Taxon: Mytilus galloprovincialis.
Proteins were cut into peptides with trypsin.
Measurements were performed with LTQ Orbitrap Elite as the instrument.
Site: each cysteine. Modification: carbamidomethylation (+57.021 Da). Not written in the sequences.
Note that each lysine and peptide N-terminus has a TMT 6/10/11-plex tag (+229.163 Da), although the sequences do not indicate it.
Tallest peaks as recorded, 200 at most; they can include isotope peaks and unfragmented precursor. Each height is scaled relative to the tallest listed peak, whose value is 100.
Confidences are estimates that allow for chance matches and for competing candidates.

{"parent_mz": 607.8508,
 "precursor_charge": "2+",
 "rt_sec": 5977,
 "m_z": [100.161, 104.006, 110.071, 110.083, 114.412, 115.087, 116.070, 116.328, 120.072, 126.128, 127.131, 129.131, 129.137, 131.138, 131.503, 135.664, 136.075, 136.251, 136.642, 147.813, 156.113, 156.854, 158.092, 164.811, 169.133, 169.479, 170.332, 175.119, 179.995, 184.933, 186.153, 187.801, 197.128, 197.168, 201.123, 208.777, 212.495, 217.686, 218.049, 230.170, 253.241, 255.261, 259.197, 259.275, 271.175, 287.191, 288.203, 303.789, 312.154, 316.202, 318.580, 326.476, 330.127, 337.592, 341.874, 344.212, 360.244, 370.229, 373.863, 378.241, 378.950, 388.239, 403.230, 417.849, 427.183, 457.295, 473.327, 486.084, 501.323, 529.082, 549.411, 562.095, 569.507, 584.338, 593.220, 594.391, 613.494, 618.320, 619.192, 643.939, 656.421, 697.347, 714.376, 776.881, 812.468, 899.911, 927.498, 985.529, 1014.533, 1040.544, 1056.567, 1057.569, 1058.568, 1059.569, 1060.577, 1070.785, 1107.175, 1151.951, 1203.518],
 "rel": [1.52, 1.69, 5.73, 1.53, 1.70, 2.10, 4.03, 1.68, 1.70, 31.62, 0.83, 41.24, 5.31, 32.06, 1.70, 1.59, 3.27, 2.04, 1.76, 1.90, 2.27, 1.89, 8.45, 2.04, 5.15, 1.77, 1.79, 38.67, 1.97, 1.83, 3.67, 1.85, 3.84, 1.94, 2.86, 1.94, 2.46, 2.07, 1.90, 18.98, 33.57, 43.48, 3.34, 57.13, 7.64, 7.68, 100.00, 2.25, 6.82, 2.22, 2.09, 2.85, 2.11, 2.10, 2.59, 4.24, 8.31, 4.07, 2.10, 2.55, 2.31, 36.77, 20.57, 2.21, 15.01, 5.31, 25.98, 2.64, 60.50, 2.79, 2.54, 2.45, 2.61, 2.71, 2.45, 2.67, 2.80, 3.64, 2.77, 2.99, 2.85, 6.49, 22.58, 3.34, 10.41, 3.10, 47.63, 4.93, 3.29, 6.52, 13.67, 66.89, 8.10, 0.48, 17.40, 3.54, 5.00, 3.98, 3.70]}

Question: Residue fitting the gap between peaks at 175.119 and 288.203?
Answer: The observed gap, 113.084, agrees with the residue mass of leucine or isoleucine (L/I), 113.084.

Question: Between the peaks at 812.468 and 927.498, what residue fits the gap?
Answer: The gap comes to 115.030. The residue that fits is aspartate (D), residue mass 115.027.

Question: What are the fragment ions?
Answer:
175.12: y1 +R
288.20: y2 +L
403.23: y3 +D
714.38: y6 +PVD
287.19: b1 +G
388.24: b2 +T
501.32: b3 +I
812.47: b6 +PVD
927.50: b7 +D
158.09: y1-NH3
271.18: y2-NH3
697.35: y6-NH3
370.23: b2-H2O
259.20: a1
360.24: a2
473.33: a3
169.13: int PV-CO
197.13: int PV
312.15: int PVD
330.13: int VDD
427.18: int PVDD
230.17: intact tag
126.13: reporter ion
127.13: reporter ion
129.13: reporter ion
129.14: reporter ion
131.14: reporter ion

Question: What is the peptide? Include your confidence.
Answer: GTIPVDDLR
Estimated confidence: 0.98

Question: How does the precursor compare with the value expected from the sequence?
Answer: Compared with the calculated m/z (607.8507), the error amounts to +0.1 ppm.

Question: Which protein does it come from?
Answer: Calmodulin (MGAL_10B040851, A0A8B6H905), residues 104 to 112; it is shared, with other genes numbering 1.

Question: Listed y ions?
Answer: y1, y2, y3 and y6.